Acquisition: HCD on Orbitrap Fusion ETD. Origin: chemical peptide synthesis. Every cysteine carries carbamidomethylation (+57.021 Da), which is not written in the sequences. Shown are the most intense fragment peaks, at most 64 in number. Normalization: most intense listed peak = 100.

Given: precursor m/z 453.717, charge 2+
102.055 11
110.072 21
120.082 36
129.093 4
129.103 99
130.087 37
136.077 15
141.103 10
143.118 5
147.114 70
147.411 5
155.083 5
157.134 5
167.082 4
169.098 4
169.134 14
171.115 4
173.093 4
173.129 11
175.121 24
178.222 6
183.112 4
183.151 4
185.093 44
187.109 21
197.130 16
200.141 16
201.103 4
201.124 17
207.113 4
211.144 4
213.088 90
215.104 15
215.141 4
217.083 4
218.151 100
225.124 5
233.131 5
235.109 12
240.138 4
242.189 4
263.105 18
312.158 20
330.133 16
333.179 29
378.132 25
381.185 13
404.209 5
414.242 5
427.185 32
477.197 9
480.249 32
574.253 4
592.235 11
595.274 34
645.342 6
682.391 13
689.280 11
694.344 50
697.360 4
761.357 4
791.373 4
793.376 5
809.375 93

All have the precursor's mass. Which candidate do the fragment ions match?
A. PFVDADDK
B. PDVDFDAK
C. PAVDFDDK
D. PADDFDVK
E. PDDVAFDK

Select B (PDVDFDAK). How many b and y ions does each candidate match? 2 for A, 12 for B, 3 for C, 4 for D and 6 for E.

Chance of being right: 0.99
Fragment matches: 120.08 -> imm. F, 129.10 -> y1-H2O+, 130.09 -> y1-NH3+, 147.11 -> y1+, 185.09 -> a2+, 187.11 -> internal DV-CO, 200.14 -> y2-H2O+, 201.12 -> y2-NH3+, 213.09 -> b2+, 215.10 -> internal DV, 218.15 -> y2+, 235.11 -> internal DF-CO, 263.11 -> internal DF, 312.16 -> b3+, 330.13 -> internal DVD, 333.18 -> y3+, 378.13 -> internal DFD, 427.19 -> b4+, 477.20 -> internal DVDF, 480.25 -> y4+, 574.25 -> b5+, 595.27 -> y5+, 689.28 -> b6+, 694.34 -> y6+, 809.38 -> y7+